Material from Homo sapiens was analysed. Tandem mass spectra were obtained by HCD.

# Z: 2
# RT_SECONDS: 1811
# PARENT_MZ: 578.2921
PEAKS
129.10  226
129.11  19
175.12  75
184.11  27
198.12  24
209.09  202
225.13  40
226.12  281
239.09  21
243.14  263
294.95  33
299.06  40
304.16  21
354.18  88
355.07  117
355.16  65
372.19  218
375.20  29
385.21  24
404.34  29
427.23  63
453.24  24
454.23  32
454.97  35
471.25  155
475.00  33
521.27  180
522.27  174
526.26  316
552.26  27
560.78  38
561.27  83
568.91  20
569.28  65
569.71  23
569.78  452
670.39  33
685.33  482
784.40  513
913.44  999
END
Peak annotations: y(1) = 175.12 | y(2) = 304.16 | y(3) = 375.20 | y(4) = 522.27 | y(5) = 685.33 | y(6) = 784.40 | y(7) = 913.44 | y(8)++ = 521.27 | b(2) = 243.14 | b(3) = 372.19 | b(4) = 471.25 | b(2)-H2O = 225.13 | b(2)-NH3 = 226.12 | b(3)-H2O = 354.18 | b(3)-NH3 = 355.16 | b(4)-H2O = 453.24 | b(4)-NH3 = 454.23 | precursor-H2O++ = 569.28 | precursor-NH3++ = 569.78
Candidate peptides: {"NKEVYFAER": 0.99}
Formula: C52H78N14O16 | Theoretical neutral mass: 1154.5720 Da | Mass error: -2.1 ppm | Stretches of unproven order: none